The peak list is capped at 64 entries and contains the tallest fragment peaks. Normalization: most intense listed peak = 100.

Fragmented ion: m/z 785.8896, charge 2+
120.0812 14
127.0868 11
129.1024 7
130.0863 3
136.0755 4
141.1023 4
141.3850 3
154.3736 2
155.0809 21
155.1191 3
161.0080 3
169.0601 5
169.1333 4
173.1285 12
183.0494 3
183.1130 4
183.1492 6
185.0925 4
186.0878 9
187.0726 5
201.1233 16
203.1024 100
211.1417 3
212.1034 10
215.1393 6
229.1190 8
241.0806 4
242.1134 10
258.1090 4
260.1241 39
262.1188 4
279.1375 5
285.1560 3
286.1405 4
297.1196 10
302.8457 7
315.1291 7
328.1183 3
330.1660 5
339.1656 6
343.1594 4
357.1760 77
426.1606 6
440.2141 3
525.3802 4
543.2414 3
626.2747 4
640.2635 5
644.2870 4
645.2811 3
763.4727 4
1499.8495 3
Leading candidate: TVEGQEVNFPLPGPS
Estimated confidence: 90%
Theoretical neutral mass: 1569.7675 Da
Precursor error: -1.8 ppm
Bond coverage: 6 of 14
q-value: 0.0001
Observed mass: 1569.765 Da
Stretches of unproven order: T1-V2, G4-E6, V7-L11, P14-S15
What each peak is: imm(F) at 120.0812 | internal-PG-CO at 127.0868 | internal-PG at 155.0809 | internal-EG-H2O at 169.0601 | a2 at 173.1285 | b2-H2O at 183.1130 | internal-PL-CO at 183.1492 | y2-H2O at 185.0925 | internal-GQ at 186.0878 | internal-EG at 187.0726 | b2 at 201.1233 | y2 at 203.1024 | internal-PL at 211.1417 | internal-VE at 229.1190 | y3-H2O at 242.1134 | internal-QE at 258.1090 | y3 at 260.1241 | internal-NF at 262.1188 | internal-VEG at 286.1405 | internal-EGQ-H2O at 297.1196 | internal-EGQ at 315.1291 | b3 at 330.1660 | y4-H2O at 339.1656 | internal-EVN at 343.1594 | y4 at 357.1760 | b6-H2O at 626.2747 | b6 at 644.2870

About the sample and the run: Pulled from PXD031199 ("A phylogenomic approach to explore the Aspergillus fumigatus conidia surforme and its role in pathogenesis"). Recorded for this sample: material: conidial surface peptides (trypsin shaving); medium: potato dextrose agar. The enzyme used for digestion was trypsin. Acquisition instrument: Q Exactive HF.